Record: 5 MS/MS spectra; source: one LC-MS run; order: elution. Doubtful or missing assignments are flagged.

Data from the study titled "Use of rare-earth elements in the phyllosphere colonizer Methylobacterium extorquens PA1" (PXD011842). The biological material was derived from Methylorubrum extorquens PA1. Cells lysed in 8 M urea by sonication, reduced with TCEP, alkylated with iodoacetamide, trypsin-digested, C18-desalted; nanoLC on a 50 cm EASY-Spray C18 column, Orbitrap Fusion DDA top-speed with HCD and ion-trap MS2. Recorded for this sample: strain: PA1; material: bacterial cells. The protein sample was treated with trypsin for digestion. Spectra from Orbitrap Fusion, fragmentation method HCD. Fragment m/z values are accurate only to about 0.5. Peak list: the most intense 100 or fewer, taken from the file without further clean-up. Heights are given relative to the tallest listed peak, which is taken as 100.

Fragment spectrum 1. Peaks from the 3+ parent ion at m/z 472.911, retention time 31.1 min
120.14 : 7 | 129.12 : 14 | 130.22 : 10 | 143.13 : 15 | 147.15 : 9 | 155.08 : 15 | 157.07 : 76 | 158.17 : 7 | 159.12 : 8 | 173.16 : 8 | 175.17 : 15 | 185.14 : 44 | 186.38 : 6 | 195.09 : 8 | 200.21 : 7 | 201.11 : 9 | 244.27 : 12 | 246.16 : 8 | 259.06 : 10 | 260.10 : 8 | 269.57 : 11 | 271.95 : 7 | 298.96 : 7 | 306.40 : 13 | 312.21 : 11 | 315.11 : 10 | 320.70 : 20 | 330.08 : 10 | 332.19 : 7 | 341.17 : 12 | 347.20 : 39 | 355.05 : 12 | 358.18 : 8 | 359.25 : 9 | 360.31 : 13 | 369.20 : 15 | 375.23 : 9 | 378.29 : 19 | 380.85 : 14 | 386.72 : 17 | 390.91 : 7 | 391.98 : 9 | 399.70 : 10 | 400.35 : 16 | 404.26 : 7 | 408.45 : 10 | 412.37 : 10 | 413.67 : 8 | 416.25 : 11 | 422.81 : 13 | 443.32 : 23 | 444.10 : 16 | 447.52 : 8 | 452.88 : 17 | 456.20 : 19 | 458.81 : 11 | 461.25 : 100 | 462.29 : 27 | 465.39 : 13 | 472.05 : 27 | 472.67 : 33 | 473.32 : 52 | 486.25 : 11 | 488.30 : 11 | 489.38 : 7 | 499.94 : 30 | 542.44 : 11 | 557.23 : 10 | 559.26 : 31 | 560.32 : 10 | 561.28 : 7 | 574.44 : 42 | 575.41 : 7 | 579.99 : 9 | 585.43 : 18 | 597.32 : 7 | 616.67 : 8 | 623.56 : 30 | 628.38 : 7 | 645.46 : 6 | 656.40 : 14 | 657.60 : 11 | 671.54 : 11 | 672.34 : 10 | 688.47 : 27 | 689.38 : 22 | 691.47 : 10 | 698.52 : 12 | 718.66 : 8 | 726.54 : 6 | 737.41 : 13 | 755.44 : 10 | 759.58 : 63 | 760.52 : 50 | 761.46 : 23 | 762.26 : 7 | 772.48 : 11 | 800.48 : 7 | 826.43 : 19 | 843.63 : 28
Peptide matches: unidentified

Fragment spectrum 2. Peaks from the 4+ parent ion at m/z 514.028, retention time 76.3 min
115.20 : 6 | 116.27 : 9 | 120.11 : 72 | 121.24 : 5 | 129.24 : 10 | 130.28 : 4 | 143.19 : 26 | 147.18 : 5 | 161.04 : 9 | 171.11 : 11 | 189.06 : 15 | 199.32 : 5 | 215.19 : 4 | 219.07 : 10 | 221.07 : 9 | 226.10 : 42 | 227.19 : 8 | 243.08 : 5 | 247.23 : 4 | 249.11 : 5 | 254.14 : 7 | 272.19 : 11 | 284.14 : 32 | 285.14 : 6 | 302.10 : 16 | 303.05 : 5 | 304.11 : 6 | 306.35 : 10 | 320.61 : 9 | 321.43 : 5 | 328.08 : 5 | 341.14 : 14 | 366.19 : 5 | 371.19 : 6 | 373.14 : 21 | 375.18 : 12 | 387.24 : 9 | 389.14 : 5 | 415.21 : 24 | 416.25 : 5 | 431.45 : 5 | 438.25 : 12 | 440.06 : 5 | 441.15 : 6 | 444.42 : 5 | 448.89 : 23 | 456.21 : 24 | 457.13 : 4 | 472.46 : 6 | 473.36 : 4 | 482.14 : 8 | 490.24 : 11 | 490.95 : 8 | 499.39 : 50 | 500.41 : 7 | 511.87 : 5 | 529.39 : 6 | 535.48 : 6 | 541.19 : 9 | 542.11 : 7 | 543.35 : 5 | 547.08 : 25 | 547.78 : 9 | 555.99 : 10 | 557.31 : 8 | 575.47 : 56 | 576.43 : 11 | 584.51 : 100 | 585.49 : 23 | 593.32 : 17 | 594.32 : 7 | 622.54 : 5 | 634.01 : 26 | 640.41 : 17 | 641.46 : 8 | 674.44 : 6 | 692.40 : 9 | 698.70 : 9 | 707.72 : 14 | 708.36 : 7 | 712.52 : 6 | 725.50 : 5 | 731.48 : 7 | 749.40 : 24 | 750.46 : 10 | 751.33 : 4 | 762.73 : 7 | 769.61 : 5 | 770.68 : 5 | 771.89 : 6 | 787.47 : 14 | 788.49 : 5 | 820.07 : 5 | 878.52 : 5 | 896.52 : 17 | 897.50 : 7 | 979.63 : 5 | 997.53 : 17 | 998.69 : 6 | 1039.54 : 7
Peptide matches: {"STILPQFVGITFGVHN(+0.98)GHK": "confident, 98%"}
Bond coverage: 16 of 18; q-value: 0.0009; From protein: Small ribosomal subunit protein uS19 (rpsS, A9W4Q5)
Marked peaks: 120.11 = imm(F), 147.18 = y1, 161.04 = a2, 171.11 = b2-H2O or y3(2+), 189.06 = b2, 284.14 = y2, 302.10 = b3, 341.14 = y3, 375.18 = y7(2+), 387.24 = a4, 415.21 = b4, 416.25 = b4+i, 438.25 = y4-H2O, 448.89 = y8(2+), 456.21 = y4, 457.13 = y4+i, 499.39 = y9(2+), 555.99 = y10(2+), 584.51 = y11(2+), 593.32 = y5, 594.32 = y5+i, 634.01 = y12(2+), 640.41 = b6, 641.46 = b6+i, 692.40 = y6, 707.72 = y13(2+), 749.40 = y7, 750.46 = y7+i, 787.47 = b7, 788.49 = b7+i, 820.07 = y15(2+), 896.52 = y8, 897.50 = y8+i, 997.53 = y9, 998.69 = y9+i

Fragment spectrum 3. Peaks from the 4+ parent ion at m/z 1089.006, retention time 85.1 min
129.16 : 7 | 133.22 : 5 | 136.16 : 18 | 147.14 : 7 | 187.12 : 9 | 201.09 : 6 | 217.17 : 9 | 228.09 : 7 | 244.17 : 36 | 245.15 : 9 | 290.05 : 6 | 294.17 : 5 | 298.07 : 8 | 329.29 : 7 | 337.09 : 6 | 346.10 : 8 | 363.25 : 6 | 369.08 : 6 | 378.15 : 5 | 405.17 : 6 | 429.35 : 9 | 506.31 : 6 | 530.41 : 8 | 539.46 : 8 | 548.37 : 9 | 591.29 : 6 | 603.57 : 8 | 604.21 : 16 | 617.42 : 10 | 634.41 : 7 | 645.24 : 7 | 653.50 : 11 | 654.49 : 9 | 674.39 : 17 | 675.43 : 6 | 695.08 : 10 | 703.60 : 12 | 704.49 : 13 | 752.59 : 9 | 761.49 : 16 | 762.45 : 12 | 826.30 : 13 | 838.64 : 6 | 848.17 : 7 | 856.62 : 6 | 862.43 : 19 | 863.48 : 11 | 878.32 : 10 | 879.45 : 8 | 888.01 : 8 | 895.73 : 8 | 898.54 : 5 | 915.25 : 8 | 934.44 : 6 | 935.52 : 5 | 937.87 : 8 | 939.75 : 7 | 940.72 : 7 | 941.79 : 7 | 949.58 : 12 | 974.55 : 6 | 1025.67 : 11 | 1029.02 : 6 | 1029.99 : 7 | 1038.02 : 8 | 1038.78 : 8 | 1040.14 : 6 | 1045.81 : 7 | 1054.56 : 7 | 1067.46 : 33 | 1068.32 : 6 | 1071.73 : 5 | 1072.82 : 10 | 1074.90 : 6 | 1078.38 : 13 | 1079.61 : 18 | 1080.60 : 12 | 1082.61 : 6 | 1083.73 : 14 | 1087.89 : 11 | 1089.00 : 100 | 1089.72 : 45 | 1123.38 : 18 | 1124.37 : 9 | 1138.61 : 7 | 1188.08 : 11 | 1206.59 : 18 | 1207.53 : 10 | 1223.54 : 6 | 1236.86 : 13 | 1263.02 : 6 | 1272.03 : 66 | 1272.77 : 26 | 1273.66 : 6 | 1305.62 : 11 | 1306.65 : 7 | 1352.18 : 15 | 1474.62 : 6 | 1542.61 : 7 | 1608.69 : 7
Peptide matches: {"DVYYHEAAEQVTDEC(+57.02)PAEAVEAEHPLFILYTSGSTGQPK via the M+1 peak": "confident, 98%"}
Bond coverage: 20 of 38; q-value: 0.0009; From protein: Acetyl-coenzyme A synthetase (acsA, A9W5V0)
Marked peaks: 129.16 = y1-H2O, 136.16 = imm(Y), 147.14 = y1, 244.17 = y2, 378.15 = b3, 429.35 = y4, 530.41 = y5, 617.42 = y6, 653.50 = b11(2+), 674.39 = y7, 675.43 = y7+i, 761.49 = y8, 862.43 = y9, 863.48 = y9+i, 878.32 = b7, 949.58 = b8, 1025.67 = y10, 1038.02 = y19(2+), 1054.56 = b18(2+), 1078.38 = b9, 1123.38 = y21(2+), 1138.61 = y11, 1206.59 = b10, 1207.53 = b10+i, 1223.54 = y23(2+), 1272.03 = y24(2+), 1305.62 = b11, 1306.65 = b11+i

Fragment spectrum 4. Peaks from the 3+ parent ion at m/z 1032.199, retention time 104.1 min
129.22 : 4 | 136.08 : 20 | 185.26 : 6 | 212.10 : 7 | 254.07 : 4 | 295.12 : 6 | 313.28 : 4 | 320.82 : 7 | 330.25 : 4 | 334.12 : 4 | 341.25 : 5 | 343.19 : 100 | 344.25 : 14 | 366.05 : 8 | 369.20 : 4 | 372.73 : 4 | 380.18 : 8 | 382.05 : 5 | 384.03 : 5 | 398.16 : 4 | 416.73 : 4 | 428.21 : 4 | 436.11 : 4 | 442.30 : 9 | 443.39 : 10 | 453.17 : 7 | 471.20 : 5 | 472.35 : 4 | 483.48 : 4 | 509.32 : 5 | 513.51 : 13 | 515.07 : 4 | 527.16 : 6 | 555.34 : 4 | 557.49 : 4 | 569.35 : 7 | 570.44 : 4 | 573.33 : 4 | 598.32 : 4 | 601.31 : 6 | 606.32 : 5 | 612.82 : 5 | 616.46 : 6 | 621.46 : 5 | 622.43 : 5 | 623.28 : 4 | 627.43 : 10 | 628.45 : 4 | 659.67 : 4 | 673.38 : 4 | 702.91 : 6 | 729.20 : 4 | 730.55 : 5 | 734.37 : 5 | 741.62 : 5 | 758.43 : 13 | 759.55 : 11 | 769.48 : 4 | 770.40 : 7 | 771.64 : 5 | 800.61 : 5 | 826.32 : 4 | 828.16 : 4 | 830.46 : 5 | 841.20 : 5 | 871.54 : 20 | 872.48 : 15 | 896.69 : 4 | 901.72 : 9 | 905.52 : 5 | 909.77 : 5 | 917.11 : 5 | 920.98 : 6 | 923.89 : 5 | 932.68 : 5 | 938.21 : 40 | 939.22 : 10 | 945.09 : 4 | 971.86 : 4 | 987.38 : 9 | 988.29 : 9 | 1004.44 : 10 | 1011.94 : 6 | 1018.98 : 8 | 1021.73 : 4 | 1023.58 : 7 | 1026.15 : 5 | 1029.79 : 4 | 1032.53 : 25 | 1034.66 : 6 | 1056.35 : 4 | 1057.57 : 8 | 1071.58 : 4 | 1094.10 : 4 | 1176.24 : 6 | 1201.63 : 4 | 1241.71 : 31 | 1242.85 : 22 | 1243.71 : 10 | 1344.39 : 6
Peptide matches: {"WTAIESVGLYVPGGTASYPSSVLMNAVPAR via the M+1 peak": "fairly confident, 90%"}
Bond coverage: 11 of 29; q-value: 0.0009; From protein: Histidinol dehydrogenase (hisD, A0AAX3WNW1)
Marked peaks: 136.08 = imm(Y), 343.19 = y3, 380.18 = y7(2+), 442.30 = y4, 513.51 = y5, 601.31 = b5, 627.43 = y6, 628.45 = y6+i, 758.43 = y7, 871.54 = y8, 938.21 = y19(2+), 987.38 = y20(2+), 1057.57 = y10, 1201.63 = b11-H2O, 1241.71 = y12, 1242.85 = y12+i

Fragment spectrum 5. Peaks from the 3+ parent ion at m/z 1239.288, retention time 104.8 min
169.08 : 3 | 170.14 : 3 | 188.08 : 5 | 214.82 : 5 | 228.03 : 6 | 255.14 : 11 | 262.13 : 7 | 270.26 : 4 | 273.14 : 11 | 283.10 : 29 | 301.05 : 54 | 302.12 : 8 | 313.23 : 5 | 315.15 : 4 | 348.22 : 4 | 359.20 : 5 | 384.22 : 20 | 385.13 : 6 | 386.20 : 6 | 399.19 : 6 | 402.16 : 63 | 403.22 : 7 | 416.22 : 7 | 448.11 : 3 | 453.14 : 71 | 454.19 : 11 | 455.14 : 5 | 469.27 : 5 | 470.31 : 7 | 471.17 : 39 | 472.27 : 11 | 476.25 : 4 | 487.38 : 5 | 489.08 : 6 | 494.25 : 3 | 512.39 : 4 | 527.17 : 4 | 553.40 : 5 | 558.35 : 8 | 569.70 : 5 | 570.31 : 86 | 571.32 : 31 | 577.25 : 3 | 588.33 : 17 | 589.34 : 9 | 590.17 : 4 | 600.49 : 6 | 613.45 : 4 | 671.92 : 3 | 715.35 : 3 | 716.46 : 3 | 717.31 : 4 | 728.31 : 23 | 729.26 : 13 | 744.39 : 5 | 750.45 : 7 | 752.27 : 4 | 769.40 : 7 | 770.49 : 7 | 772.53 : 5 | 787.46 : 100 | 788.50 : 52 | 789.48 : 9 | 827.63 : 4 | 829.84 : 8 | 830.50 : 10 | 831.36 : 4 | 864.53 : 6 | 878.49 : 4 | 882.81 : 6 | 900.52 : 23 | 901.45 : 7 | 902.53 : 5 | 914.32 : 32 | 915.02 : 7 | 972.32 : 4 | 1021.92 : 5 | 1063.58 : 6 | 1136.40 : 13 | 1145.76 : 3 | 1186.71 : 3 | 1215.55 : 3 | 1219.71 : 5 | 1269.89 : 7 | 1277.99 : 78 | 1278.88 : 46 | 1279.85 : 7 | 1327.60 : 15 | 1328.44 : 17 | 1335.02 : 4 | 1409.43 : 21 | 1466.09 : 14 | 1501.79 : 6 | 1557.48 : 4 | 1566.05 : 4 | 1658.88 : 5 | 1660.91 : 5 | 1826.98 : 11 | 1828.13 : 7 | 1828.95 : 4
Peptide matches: {"(+43.01)-GSITSVQAIYVPADDLTDPAPAASFAHLDATTTLSR": "fairly confident, 90%"}
Bond coverage: 14 of 35; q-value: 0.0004; From protein: ATP synthase subunit beta (atpD, A0A1S1P256)
Marked peaks: 170.14 = b2-H2O, 188.08 = b2, 262.13 = y2, 273.14 = a3, 283.10 = b3-H2O, 301.05 = b3, 384.22 = b4-H2O, 385.13 = b4-H2O+i, 402.16 = b4, 403.22 = b4+i, 471.17 = b5-H2O, 472.27 = b5-H2O+i, 476.25 = y4, 570.31 = b6-H2O, 571.32 = b6-H2O+i, 588.33 = b6, 769.40 = b8-H2O, 787.46 = b8, 788.50 = b8+i, 829.84 = y16(2+), 864.53 = y8, 900.52 = b9, 901.45 = b9+i, 914.32 = y18(2+), 1063.58 = b10, 1136.40 = y22(2+), 1277.99 = y25(2+), 1327.60 = y26(2+), 1658.88 = y16, 1826.98 = y18, 1828.13 = y18+i